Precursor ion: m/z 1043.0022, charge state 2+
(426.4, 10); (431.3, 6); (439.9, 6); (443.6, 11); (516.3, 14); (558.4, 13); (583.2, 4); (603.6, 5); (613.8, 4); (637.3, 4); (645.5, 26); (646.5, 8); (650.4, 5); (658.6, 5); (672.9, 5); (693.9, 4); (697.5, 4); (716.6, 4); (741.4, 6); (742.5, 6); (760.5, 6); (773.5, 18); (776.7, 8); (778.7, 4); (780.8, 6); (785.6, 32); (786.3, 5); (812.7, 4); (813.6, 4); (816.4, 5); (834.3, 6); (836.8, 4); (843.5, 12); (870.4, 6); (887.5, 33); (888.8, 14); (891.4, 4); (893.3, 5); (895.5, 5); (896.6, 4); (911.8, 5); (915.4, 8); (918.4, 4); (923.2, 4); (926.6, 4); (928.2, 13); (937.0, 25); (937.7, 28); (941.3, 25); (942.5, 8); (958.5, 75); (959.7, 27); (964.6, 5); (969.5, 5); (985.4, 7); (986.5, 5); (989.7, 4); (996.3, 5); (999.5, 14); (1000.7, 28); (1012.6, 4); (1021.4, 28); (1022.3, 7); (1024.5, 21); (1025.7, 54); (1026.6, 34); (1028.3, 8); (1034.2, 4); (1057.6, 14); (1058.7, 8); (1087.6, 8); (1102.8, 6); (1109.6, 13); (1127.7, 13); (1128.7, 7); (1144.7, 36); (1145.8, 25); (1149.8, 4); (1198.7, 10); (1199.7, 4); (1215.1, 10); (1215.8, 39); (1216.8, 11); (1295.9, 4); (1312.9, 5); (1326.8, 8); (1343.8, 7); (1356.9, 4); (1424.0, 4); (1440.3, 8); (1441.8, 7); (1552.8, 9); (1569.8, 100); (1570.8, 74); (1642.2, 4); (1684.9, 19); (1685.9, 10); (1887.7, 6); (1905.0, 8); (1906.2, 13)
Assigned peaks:
- 558.4: y4
- 645.5: y5
- 773.5: y6
- 887.5: y7
- 958.5: y8
- 1057.6: y9
- 1144.7: y10
- 1215.8: y11
- 1343.8: y12
- 1569.8: y14
- 785.6: y14^2
- 1684.9: y15
- 937.0: y17^2
- 516.3: b5
- 742.5: b7
- 1127.7: b11
- 1198.7: b12
- 1905.0: b18
- 426.4: y3-NH3
- 1326.8: y12-NH3
- 1552.8: y14-NH3
- 776.7: y14-H2O^2
- 928.2: y17-H2O^2
- 1109.6: b11-H2O
- 1034.2: precursor-H2O^2
- 646.5: y5+i
- 959.7: y8+i
- 1058.7: y9+i
- 1128.7: b11+i
- 1145.8: y10+i
- 1199.7: b12+i
- 1216.8: y11+i
- 1570.8: y14+i
- 1685.9: y15+i
What it could be:
* LVGMDPEQASVANQSDYVR[Label:13C(6)] (0.99)
Monoisotopic mass: 2083.9940 Da | Explained intensity: 56% | Bonds covered: 13 of 18 | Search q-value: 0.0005 | Protein's organism: Mus musculus | Neutral mass: 2083.990 Da | Residues the ladder does not order: L1-V2, G3-M4, P6-E7, D16-V18

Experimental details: organism=Mus musculus. Recorded for this sample: strain: TtT/GF; material: cultured cells; silac mix: vehicle (light) and TGFβ (heavy); fraction: fraction 2. The digestion used trypsin. Recorded on LTQ Orbitrap. MS2 resolution: low (0.5 m/z tolerance).